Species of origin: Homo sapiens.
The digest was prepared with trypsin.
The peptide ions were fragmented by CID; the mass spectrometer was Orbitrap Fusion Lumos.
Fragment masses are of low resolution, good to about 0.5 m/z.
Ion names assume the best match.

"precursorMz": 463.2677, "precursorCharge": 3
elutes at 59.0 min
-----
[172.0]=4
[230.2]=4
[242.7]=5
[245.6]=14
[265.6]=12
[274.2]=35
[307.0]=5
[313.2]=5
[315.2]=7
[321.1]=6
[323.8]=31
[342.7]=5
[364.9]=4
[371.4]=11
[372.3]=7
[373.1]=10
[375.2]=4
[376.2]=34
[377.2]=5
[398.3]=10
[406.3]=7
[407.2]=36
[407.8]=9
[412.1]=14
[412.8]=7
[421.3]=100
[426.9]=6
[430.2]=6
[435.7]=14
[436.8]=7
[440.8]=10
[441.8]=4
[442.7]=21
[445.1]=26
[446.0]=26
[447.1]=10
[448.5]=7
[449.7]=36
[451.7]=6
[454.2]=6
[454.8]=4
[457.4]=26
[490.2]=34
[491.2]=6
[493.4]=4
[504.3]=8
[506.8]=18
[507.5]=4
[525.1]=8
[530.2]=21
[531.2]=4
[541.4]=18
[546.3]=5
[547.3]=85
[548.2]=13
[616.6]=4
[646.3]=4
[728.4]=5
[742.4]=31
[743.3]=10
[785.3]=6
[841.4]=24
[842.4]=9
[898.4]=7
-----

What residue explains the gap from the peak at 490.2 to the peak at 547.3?
The observed gap, 57.1, agrees with the residue mass of glycine (G), 57.0.

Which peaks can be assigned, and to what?
245.6 = y2^2, 274.2 = y3^2, 315.2 = b6^2, 323.8 = y4^2, 376.2 = y1, 412.1 = b8-H2O^2, 421.3 = b8^2, 440.8 = b9-H2O^2, 449.7 = b9^2, 457.4 = parent-H2O^3, 490.2 = y2, 491.2 = y2 iso1, 506.8 = b10^2, 530.2 = y3-NH3, 531.2 = y3-NH3 iso1, 547.3 = y3, 548.2 = y3 iso1, 646.3 = y4, 742.4 = b7, 743.3 = b7 iso1, 841.4 = b8, 842.4 = b8 iso1, 898.4 = b9

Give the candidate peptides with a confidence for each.
LGHSFSLVGNK[+229.1629] - 0.98

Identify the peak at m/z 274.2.
It is y3^2 at m/z 274.2: the last 3 residues (GNK), charge 2+.

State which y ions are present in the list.
y1, y2, y3 and y4.

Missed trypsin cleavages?
No.